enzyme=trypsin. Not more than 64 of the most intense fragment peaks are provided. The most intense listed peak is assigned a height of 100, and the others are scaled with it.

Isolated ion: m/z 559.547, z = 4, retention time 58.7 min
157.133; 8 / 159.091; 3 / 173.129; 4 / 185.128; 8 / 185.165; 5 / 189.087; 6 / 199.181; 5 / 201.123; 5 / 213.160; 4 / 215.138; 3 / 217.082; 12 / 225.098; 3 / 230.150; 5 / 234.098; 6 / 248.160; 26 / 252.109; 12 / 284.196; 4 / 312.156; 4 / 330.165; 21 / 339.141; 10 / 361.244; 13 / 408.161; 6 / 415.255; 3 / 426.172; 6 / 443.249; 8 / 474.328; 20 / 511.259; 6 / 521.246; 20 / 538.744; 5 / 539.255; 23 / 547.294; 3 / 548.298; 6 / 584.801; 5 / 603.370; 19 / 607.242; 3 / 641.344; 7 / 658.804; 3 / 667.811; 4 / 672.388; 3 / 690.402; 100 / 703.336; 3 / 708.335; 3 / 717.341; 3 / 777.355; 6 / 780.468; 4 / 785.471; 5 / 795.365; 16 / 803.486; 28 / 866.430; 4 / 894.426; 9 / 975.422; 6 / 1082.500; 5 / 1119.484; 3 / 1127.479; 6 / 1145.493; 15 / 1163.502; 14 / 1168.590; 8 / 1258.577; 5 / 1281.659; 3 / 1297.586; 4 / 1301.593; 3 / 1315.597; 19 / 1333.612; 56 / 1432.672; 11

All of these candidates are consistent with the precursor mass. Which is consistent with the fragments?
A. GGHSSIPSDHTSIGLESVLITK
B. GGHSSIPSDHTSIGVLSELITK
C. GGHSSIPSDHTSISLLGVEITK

It is B, GGHSSIPSDHTSIGVLSELITK.

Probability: 0.99
Ion assignments:
m/z 173.13: int SI-CO
m/z 185.17: int VL-CO
m/z 189.09: int TS
m/z 201.12: int SI
m/z 213.16: int VL
m/z 215.14: int IT
m/z 217.08: int SE
m/z 225.10: int HS
m/z 230.15: y2-H2O
m/z 234.10: b3-H2O
m/z 248.16: y2
m/z 252.11: b3
m/z 312.16: int LSE-H2O
m/z 330.17: int LSE
m/z 339.14: b4
m/z 361.24: y3
m/z 408.16: b5-H2O
m/z 426.17: b5
m/z 443.25: int LSEL
m/z 474.33: y4
m/z 511.26: a6
m/z 521.25: b6-H2O
m/z 538.74: b11^2
m/z 539.26: b6
m/z 603.37: y5
m/z 672.39: y6-H2O
m/z 690.40: y6
m/z 785.47: y7-H2O
m/z 803.49: y7
m/z 975.42: b10
m/z 1145.49: b12-H2O
m/z 1163.50: b12
m/z 1258.58: b13-H2O
m/z 1315.60: b14-H2O
m/z 1333.61: b14
m/z 1432.67: b15